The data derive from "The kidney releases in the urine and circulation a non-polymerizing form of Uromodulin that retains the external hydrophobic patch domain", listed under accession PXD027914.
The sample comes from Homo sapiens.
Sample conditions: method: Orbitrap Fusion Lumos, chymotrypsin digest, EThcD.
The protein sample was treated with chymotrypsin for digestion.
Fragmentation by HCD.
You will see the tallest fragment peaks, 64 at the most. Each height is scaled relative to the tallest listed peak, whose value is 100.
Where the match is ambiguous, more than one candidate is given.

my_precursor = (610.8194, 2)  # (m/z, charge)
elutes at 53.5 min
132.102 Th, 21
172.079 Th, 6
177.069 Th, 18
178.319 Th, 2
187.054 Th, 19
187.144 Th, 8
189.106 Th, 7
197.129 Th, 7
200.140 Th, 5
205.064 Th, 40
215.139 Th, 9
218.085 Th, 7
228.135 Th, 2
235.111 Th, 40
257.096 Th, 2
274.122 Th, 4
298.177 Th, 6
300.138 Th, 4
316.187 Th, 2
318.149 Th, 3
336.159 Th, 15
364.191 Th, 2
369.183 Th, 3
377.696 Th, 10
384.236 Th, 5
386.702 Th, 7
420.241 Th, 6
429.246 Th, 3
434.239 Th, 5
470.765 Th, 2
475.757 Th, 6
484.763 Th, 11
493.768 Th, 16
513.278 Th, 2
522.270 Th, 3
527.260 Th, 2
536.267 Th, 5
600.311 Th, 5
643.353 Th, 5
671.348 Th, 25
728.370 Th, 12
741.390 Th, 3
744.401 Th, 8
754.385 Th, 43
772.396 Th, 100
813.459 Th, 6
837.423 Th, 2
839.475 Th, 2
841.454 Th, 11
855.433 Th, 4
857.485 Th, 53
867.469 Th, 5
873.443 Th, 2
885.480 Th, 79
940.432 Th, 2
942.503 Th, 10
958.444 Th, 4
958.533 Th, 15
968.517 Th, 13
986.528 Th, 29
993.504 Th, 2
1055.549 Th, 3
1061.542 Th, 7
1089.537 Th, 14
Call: NLRESATITCL 99%
Elemental formula: C50H89N15O18S
Precursor error: +1.0 ppm
Bond coverage: 9 of 10
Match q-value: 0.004
Order not fixed by the main ion series: N1-L2
What each peak is: {"y1": 132.102, "int(TC-CO)": 177.069, "int(TC-H2O)": 187.054, "int(TI-CO)": 187.144, "int(TI-H2O)": 197.129, "a2": 200.140, "int(TC)": 205.064, "int(TI)": 215.139, "b2": 228.135, "y2": 235.111, "int(TIT-H2O)": 298.177, "int(TIT)": 316.187, "y3-H2O": 318.149, "y3": 336.159, "b7-H2O++": 377.696, "b3": 384.236, "b7++": 386.702, "b8-H2O++": 434.239, "b9-H2O++": 484.763, "b9++": 493.768, "b4": 513.278, "b10-H2O++": 536.267, "b5": 600.311, "a6": 643.353, "b6": 671.348, "a7": 744.401, "b7-H2O": 754.385, "b7": 772.396, "a8": 857.485, "b8-H2O": 867.469, "b8": 885.480, "a9": 958.533, "b9-H2O": 968.517, "b9": 986.528, "y9": 993.504, "a10": 1061.542, "b10": 1089.537}